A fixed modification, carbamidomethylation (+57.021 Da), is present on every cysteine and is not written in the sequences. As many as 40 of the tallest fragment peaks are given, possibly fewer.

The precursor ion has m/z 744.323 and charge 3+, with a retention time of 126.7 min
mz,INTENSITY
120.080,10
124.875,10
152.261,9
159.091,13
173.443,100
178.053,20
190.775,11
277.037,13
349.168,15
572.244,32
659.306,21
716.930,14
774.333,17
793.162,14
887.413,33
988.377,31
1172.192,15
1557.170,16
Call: GRADGDWDDQEVLDYFSDK
Estimated probability: 0.90
Other candidates: none close
Modifications: none
Share of listed intensity explained: 44%
Cleavages seen: 6 of 18
Protein match: Bcl-2-associated transcription factor 1 (Bclaf1, Q8K019)
Protein's organism: Mus musculus
Measured neutral mass: 2229.947 Da
Order not fixed by the main ion series: G1-D6, W7-D9, Q10-V12, Y15-F16, S17-K19
Fragment matches: 120.080 imm(F) | 159.091 imm(W) | 349.168 y3 | 572.244 b6 | 659.306 y5 | 774.333 y6 | 887.413 y7 | 988.377 b9

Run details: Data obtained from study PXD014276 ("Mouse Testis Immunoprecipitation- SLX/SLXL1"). Species sampled: Mus musculus. Protease used: trypsin. The fragments were produced by HCD.